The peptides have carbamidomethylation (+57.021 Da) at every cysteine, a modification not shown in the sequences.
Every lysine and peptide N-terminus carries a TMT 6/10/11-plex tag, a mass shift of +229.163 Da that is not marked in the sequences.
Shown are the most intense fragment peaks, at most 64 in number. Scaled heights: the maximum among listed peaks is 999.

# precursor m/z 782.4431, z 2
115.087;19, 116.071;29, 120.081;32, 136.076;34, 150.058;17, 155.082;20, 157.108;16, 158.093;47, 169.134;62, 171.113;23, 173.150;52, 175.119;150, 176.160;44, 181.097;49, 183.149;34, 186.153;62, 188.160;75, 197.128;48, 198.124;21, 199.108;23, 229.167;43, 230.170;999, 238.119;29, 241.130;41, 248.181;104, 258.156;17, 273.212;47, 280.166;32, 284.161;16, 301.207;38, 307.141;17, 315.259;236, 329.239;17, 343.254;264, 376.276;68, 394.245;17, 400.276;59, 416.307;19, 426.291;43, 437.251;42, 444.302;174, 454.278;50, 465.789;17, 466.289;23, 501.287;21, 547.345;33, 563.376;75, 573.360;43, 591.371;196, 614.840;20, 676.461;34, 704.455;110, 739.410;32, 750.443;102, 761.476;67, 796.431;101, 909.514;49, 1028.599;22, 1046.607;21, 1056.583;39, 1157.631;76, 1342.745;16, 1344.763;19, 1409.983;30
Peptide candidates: {"ITFIGPTSPVM(ox)R": "99%"}
Mods: oxidation on M11; Formula: C68[13C]4H119N16[15N]O19S; Matched intensity: 69%; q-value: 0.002; Source protein: Acetyl-CoA carboxylase (EHUX00137_LOCUS42096, A0A7S3X210); Protein positions: 215-226; Precursor neutral mass: 1562.872 Da
Labelled peaks: y1+ at 175.119, b1+ at 343.254, b2+ at 444.302, b3+ at 591.371, b4+ at 704.455, b5+ at 761.476, b8+ at 1046.607, y1-H2O+ at 157.108, y1-NH3+ at 158.093, y2-CH4SO+ at 258.156, y4-CH4SO+ at 454.278, y7-CH4SO+ at 739.410, y8-CH4SO+ at 796.431, y9-CH4SO+ at 909.514, y10-CH4SO+ at 1056.583, y11-CH4SO+ at 1157.631, b2-H2O+ at 426.291, b3-H2O+ at 573.360, b8-H2O+ at 1028.599, a1+ at 315.259, a2+ at 416.307, a3+ at 563.376, a4+ at 676.461, p-CH4SO++ at 750.443, SPV internal at 284.161, immonium F at 120.081, cleaved tag at 230.170

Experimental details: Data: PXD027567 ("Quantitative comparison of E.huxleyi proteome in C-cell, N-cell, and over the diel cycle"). Sample origin: Emiliania huxleyi. Digest: trypsin. Instrument: Q Exactive HF; fragmentation: HCD.